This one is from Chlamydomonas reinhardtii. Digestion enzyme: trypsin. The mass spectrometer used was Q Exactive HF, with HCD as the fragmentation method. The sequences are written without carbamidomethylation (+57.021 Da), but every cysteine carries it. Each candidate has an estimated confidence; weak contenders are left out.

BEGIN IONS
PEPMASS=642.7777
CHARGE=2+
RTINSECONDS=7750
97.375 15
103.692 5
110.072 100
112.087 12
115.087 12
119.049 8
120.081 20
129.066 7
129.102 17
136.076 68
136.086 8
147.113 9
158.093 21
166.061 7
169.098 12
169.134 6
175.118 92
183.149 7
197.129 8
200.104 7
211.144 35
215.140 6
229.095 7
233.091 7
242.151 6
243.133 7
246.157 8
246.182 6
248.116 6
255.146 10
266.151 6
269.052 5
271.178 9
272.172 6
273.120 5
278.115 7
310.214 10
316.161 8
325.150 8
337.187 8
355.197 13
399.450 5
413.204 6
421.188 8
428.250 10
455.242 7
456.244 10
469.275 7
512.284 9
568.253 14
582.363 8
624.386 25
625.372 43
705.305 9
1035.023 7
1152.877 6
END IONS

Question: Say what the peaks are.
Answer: [(175.118, "y1 +R"), (421.188, "y3 +MD"), (568.253, "y4 +F"), (705.305, "y5 +H"), (278.115, "b2 +YN"), (158.093, "y1-NH3"), (273.120, "y2-NH3"), (110.072, "immonium H"), (112.087, "immonium R-NH3"), (120.081, "immonium F"), (136.076, "immonium Y")]

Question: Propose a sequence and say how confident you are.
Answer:
1. YNNSTHFMDR 0.99

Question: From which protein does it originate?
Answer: Uncharacterized protein (CHLRE_09g390949v5, A8J199), residues 47 to 56.

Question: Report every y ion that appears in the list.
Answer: y1, y3, y4 and y5.

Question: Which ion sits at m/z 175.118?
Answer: m/z 175.118 is identified as y1, representing the last residue (R), charge 1+.

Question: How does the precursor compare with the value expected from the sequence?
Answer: The calculated value is m/z 642.7749, and the resulting error is +4.3 ppm.